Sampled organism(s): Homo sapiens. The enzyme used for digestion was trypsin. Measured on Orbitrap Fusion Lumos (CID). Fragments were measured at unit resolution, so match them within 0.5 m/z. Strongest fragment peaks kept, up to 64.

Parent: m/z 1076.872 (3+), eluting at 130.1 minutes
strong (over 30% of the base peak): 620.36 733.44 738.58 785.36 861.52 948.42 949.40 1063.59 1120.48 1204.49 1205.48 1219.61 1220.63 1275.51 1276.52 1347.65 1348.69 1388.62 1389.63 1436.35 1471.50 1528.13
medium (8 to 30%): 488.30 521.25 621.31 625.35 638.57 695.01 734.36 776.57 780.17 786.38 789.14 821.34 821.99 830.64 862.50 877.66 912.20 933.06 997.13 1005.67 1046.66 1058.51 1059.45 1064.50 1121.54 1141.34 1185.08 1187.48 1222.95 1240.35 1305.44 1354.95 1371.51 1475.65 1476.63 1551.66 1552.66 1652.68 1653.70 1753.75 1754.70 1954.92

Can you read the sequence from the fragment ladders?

The neutral mass is 3227.594 Da for the 3+ precursor at m/z 1076.872.

y ladder, read from the C-terminal end, beginning with water plus a proton (19.018):
y ion 488.30: +469.28 = residues not identified by this step
y ion 625.35: +137.05 = H
y ion 785.36: +160.01 = C(+57.02)
y ion 948.42: +163.06 = Y
y ion 1204.49: +256.07 = maybe Q + Q
y ion 1275.51: +71.02 = A
y ion 1388.62: +113.11 = L/I
y ion 1551.66: +163.04 = Y
y ion 1652.68: +101.02 = T
y ion 1753.75: +101.07 = T
Remaining mass between the last y ion and MH+: 1474.85 = residues not identified by this step

b series | from N-terminus | start H+ (1.007):
b2 521.25: +520.24 = possibly C(+57.02) + M, or Q + Y, after taking off the terminal +229.16 (order not shown)
b3 620.36: +99.11 = V
b4 733.44: +113.08 = L/I
b5 861.52: +128.08 = Q
b7 1063.59: +202.07 = possibly A + M, or D + S, or T + T (order not shown)
b8 1120.48: +56.89 = G
b9 1219.61: +99.13 = V
b10 1347.65: +128.04 = Q
b11 1475.65: +128.00 = Q

From these steps alone: <gap 520.24>VLQ<gap 202.07>GVQQTTYLA<gap 256.07>YC(cam)H<gap 469.28>. L stands for leucine or isoleucine, which have the same mass.

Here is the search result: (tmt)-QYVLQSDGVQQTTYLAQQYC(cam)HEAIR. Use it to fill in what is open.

(tmt)-QY weighs 520.285, for the gap of 520.24.
SD weighs 202.059, for the gap of 202.07.
QQ weighs 256.117, for the gap of 256.07.
EAIR weighs 469.265, for the gap of 469.28.
Peptide mass: 3227.587 Da (calculated).

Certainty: near certain, 99%
Labelled peaks:
488.30 → y4
521.25 → b2
620.36 → b3
621.31 → b3 isotope
625.35 → y5
695.01 → y11++
733.44 → b4
734.36 → b4 isotope
738.58 → b11++
776.57 → y12++
785.36 → y6
786.38 → y6 isotope
789.14 → b12++
830.64 → b13-H2O++
861.52 → b5
862.50 → b5 isotope
877.66 → y14++
912.20 → b14-H2O++
948.42 → y7
949.40 → y7 isotope
1005.67 → y16++
1058.51 → y8-H2O
1059.45 → y8-NH3
1063.59 → b7
1064.50 → b7 isotope
1120.48 → b8
1121.54 → b8 isotope
1141.34 → b18++ or y19++
1187.48 → y9-NH3
1204.49 → y9
1205.48 → y9 isotope
1219.61 → b9
1220.63 → b9 isotope
1222.95 → b19++
1275.51 → y10
1276.52 → y10 isotope
1305.44 → y22++
1347.65 → b10
1348.69 → b10 isotope
1354.95 → y23++
1371.51 → b21++ or y11-NH3
1388.62 → y11
1389.63 → y11 isotope
1436.35 → y24++
1471.50 → b23++
1475.65 → b11
1476.63 → b11 isotope
1528.13 → b24++
1551.66 → y12
1552.66 → y12 isotope
1652.68 → y13
1653.70 → y13 isotope
1753.75 → y14